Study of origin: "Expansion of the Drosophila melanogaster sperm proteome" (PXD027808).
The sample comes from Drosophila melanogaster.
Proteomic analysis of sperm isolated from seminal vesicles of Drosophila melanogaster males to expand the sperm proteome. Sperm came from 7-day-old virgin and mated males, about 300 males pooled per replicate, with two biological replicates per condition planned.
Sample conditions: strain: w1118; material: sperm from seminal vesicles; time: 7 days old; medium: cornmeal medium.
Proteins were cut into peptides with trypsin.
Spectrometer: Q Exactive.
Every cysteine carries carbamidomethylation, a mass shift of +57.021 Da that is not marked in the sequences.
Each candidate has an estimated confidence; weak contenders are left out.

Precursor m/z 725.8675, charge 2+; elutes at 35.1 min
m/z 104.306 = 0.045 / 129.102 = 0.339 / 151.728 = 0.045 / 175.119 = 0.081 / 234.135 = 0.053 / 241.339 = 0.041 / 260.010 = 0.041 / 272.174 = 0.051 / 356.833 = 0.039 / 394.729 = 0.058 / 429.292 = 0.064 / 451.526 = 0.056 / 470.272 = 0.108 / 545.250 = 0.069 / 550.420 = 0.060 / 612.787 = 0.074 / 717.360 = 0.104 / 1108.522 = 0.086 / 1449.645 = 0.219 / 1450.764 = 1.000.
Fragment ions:
- y(1) +R, 175.119
- y(2) +P, 272.174
- y(4) +PT, 470.272
- y(10), 1108.522
- b(5), 545.250
- p-NH3²⁺, 717.360
Assignment: KVDSDLEGHPTPR, probability 0.90
Elemental formula: C61H99N19O22
Theoretical neutral mass: 1449.7212 Da
Precursor error: -0.5 ppm
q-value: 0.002
Stretches of unproven order: K1-D3, S4-D5, L6-H9, P10-T11